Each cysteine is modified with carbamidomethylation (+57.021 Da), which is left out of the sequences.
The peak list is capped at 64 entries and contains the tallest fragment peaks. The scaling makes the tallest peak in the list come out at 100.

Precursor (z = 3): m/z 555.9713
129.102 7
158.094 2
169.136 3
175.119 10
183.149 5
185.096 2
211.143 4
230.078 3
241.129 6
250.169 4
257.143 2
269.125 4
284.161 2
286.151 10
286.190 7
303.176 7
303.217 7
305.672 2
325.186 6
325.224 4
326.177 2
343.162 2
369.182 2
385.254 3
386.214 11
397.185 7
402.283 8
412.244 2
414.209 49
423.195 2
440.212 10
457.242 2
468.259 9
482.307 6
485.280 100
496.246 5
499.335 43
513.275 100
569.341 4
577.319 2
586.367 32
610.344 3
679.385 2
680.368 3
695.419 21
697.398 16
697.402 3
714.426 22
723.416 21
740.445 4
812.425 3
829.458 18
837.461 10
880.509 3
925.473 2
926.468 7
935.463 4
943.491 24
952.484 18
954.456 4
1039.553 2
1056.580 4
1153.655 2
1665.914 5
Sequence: REQVPLNDQSPVKR
Certainty: very strong
Elemental formula: C70H120N24O23
Monoisotopic mass: 1664.8958 Da
Share of listed intensity explained: 90%
Bond coverage: 12 of 13
Measured neutral mass: 1664.892 Da
Fragment assignments: 158.094: y1-17 | 175.119: y1 | 183.149: internal PL-28 | 211.143: internal PL | 230.078: internal ND | 250.169: y4^2+ | 257.143: b4^2+ | 269.125: b2-17 | 284.161: internal SPV | 286.151: b2 | 286.190: y2-17 | 303.217: y2 | 305.672: b5^2+ | 325.186: internal QVP | 325.224: internal PVK | 343.162: internal LND | 385.254: y3-17 | 386.214: a3 | 397.185: b3-17 | 402.283: y3 | 414.209: b3 | 440.212: internal PLND | 482.307: y4-17 | 485.280: a4 | 496.246: b4-17 | 499.335: y4 | 513.275: b4 | 569.341: y5-17 | 577.319: y10^2+ | 586.367: y5 | 695.419: a6 | 697.398: y6-17 | 714.426: y6 | 723.416: b6 | 812.425: y7-17 | 829.458: y7 | 837.461: b7 | 926.468: y8-17 | 935.463: b8-17 | 943.491: y8 | 952.484: b8 | 1039.553: y9-17 | 1056.580: y9 | 1665.914: parent

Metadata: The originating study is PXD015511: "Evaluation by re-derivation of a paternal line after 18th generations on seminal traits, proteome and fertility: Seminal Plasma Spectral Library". The sample is from Oryctolagus cuniculus. The study asks whether 18 generations of selection for daily weight gain in a paternal rabbit line changed semen traits, the seminal plasma and sperm proteome, and fertility, by comparing two groups re-derived from vitrified embryos. These runs form a spectral library: a pool of seminal plasma from both groups, split into gel slices and run in data-dependent mode to support later SWATH quantification. Recorded for this sample: strain: paternal line R; material: seminal plasma; extract: 1D SDS-PAGE gel slices, in-gel trypsin digest. The digestion used trypsin. The instrument was TripleTOF 5600.